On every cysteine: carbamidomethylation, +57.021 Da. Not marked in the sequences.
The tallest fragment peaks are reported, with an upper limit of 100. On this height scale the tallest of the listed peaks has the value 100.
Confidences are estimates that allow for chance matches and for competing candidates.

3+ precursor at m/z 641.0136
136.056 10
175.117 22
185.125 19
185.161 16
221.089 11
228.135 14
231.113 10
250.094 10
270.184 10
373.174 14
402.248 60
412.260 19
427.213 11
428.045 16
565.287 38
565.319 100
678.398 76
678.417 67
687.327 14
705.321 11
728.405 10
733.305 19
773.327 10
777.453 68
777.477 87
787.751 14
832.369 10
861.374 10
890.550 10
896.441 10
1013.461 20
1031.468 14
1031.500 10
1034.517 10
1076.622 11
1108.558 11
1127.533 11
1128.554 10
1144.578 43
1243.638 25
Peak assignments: 175.117 = y1; 228.135 = int(VQ); 270.184 = int(GLV); 402.248 = y4; 412.260 = b4; 565.319 = y5; 678.398 = y6; 777.453 = y7; 890.550 = y8; 1013.461 = b9-H2O; 1031.468 = b9; 1076.622 = y10; 1127.533 = b10-NH3; 1144.578 = b10; 1243.638 = b11
Plausible peptides:
#1 LAVQNEW(+3.99)EGLVIYGAVR | 0.85
Modifications: oxidation to kynurenine on W7
Bond coverage: 8 of 16
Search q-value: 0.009
Source protein: Regulator of ribonuclease activity A (rraA, P0A8R2)

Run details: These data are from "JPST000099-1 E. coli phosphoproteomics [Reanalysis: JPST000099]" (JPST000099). The sample under study is from Escherichia coli. Recorded for this sample: extract: phosphopeptide enrichment. Enzymatic digestion was performed using trypsin. Source instrument: TripleTOF 5600.